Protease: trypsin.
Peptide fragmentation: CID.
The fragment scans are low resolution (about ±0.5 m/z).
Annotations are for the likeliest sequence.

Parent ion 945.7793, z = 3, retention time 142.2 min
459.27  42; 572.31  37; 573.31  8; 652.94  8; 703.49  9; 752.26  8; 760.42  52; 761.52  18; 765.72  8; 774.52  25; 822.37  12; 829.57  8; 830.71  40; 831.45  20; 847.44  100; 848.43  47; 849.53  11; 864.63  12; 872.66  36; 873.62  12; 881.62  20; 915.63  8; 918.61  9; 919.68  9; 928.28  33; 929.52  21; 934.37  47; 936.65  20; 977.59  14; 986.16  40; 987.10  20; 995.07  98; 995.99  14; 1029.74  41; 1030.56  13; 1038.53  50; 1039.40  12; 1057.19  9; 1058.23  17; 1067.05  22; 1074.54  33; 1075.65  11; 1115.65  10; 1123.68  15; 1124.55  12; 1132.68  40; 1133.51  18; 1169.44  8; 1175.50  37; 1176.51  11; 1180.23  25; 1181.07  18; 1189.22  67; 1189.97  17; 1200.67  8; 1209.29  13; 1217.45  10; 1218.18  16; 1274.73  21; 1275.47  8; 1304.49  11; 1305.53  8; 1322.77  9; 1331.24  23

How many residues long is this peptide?
Length: 25 residues.

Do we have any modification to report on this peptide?
Negative.

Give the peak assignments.
  459.27 y(4)+
  572.31 y(5)+ +L
  703.49 y(6)+ +M
  760.42 y(7)+ +G
  847.44 y(8)+ +S
  1074.54 y(10)+ +QV
  1175.50 b(10)+
  1304.49 b(11)+ +E
  652.94 b(11)++
  881.62 b(15)++
  995.07 b(17)++ +QV
  1038.53 b(18)++ +S
  1067.05 b(19)++ +G
  1132.68 b(20)++ +M
  1189.22 b(21)++ +L
  1217.45 b(22)++ +G
  1274.73 b(23)++ +N
  1331.24 b(24)++ +L
  829.57 y(8)-H2O+
  936.65 b(16)-H2O++
  986.16 b(17)-H2O++
  1123.68 b(20)-H2O++
  1180.23 b(21)-H2O++
  774.52 b(13)++ or y(20)+++
  830.71 b(14)++ or y(15)++
  573.31 y(5)+ M+1
  761.52 y(7)+ M+1
  848.43 y(8)+ M+1
  1075.65 y(10)+ M+1
  1176.51 b(10)+ M+1
  1305.53 b(11)+ M+1

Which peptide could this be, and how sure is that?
{"ITNDAREDEMEENLTQVSGMLGNLR": "99%"}

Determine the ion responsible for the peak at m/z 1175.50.
It is b(10)+ at m/z 1175.50: the first 10 residues (ITNDAREDEM), charge 1+.

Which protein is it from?
Synaptosomal-associated protein (A0A8W8HQ77), residues 149 to 173; number of other genes with the same peptide: 7.

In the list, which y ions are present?
y4, y5, y6, y7, y8 and y10.